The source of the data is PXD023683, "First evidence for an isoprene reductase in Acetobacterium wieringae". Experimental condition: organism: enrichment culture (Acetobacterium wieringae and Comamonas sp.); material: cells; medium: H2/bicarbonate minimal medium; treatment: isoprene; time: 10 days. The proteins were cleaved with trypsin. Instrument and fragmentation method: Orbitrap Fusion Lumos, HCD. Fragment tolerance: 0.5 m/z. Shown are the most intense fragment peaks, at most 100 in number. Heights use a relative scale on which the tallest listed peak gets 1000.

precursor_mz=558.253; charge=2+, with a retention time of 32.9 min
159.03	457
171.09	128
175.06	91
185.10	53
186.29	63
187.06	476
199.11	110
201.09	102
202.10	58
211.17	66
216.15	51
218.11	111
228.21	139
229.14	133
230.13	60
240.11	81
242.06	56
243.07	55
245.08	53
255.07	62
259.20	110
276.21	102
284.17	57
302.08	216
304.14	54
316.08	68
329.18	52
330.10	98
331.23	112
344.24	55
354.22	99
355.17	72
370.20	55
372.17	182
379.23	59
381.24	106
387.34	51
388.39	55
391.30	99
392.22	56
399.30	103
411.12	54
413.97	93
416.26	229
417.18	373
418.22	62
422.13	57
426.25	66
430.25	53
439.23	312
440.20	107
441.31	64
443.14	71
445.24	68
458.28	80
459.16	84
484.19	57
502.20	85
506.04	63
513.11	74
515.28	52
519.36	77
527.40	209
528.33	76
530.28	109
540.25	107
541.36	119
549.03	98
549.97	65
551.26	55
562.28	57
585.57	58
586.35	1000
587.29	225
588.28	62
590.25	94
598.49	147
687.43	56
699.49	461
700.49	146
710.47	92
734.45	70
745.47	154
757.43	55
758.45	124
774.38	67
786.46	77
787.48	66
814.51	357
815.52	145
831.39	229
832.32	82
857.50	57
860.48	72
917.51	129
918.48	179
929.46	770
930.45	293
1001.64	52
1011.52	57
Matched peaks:
175.06: y1
276.21: y2
439.23: y3
586.35: y4
699.49: y5
814.51: y6
929.46: y7
187.06: b2
302.08: b3
417.18: b4
530.28: b5
259.20: y2-NH3
284.17: b3-H2O
159.03: a2
502.20: a5
418.22: b4 isotope
440.20: y3 isotope
587.29: y4 isotope
700.49: y5 isotope
815.52: y6 isotope
930.45: y7 isotope
Candidate: DADDIFYTR
Confidence: very high, 99%
PTMs: none
Elemental formula: C49H70N12O18
Theoretical neutral mass: 1114.4931 Da
Backbone bonds with an ion: 7 of 8
Neutral mass: 1114.491 Da